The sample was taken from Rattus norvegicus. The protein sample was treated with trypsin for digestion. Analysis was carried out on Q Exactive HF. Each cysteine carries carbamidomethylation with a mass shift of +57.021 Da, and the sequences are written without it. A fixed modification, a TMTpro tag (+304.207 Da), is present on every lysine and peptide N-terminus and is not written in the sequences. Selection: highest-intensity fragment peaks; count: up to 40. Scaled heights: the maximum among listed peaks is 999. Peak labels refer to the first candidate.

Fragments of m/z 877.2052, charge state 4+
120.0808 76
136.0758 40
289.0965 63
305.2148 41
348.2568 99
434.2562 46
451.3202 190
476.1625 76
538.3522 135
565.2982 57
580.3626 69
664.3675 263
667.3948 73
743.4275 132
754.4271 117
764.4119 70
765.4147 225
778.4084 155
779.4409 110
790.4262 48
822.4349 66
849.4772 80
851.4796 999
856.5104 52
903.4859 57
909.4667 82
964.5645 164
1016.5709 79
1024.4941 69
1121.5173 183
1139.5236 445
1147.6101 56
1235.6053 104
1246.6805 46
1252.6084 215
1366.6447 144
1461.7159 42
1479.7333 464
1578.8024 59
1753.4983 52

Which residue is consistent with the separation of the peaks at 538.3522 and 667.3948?
With a residue mass of 129.0426, glutamate (E) matches the gap of 129.0426.

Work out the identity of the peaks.
y1 +K at 451.3202; y2 +S at 538.3522; y3 +E at 667.3948; y4 +S at 754.4271; y5 +P at 851.4796; y6 +I at 964.5645; b1 +E at 434.2562; b2 +M at 565.2982; b3 +V at 664.3675; b4 +T at 765.4147; b5 +G at 822.4349; b6 +S at 909.4667; b7 +D at 1024.4941; b8 +D at 1139.5236; b9 +L at 1252.6084; b10 +N at 1366.6447; b11 +L at 1479.7333; b12 +V at 1578.8024; b8-H2O at 1121.5173; b11-H2O at 1461.7159; internal CQ at 289.0965; imm F at 120.0808; tag ion at 305.2148

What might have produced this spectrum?
EMVTGSDDLNLVGAFVCQSTIIPSESK - very strong, 99%